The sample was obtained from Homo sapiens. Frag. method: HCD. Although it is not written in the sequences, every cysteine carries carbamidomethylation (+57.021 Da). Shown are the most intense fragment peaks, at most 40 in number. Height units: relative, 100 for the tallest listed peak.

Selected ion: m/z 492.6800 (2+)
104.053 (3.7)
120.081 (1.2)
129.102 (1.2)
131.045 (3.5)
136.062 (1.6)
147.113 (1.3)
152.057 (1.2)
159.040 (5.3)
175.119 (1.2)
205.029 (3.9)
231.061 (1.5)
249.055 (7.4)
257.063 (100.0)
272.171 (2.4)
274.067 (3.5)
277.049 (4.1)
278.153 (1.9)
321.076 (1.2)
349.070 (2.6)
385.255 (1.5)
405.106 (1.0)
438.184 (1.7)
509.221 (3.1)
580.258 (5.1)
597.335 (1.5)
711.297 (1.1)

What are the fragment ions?
immonium M (104.053) | y1-18 (129.102) | a1 (131.045) | y1 (147.113) | b1 (159.040) | b2 (274.067) | y2 (278.153) | b3 (405.106) | y3 (438.184) | y4 (509.221) | y5 (580.258) | y6 (711.297)

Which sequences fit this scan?
[+43.0058]-DDMAACMK [secure, 99%]

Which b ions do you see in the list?
b1, b2 and b3.

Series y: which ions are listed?
y1, y2, y3, y4, y5 and y6.